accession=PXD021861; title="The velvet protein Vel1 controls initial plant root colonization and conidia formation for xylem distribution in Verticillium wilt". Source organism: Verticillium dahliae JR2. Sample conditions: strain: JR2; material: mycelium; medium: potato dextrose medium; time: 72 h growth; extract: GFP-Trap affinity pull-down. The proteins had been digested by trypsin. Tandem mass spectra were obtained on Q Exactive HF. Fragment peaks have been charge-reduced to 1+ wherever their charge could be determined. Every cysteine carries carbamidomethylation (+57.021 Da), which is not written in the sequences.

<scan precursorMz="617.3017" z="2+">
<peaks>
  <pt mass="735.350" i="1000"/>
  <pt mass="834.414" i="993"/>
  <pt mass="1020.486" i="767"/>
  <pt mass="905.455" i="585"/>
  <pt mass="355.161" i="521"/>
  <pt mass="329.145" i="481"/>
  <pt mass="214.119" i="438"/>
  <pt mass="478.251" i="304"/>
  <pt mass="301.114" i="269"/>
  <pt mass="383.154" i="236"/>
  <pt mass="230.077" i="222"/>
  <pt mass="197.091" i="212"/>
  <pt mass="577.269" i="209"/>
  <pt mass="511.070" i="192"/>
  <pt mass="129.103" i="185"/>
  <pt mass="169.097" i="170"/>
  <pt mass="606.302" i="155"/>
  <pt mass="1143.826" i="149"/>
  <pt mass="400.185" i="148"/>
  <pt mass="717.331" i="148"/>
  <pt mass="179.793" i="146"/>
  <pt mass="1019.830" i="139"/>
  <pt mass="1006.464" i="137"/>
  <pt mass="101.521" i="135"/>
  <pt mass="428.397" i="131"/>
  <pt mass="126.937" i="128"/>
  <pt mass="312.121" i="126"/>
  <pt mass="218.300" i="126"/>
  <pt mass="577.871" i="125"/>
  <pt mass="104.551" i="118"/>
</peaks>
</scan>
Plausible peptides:
1) VNDAVEQTTEK (prob. 0.99)
Modifications: none; Formula: C50H84N14O22; Theoretical neutral mass: 1232.5885 Da; Matched intensity: 72%; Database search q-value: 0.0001; From protein: Mitochondrial intermembrane space import and assembly protein 40 (BJF96_g5600, A0A2J8CX10); Location: 247-257; Order not shown by the fragments: V1-N2, T8-K11
Peak identities: 478.251 -> y4; 606.302 -> y5; 735.350 -> y6; 834.414 -> y7; 905.455 -> y8; 1020.486 -> y9; 214.119 -> b2; 329.145 -> b3; 400.185 -> b4; 129.103 -> y1-18; 717.331 -> y6-18; 197.091 -> b2-17; 312.121 -> b3-17; 383.154 -> b4-17; 230.077 -> internal ND; 301.114 -> internal NDA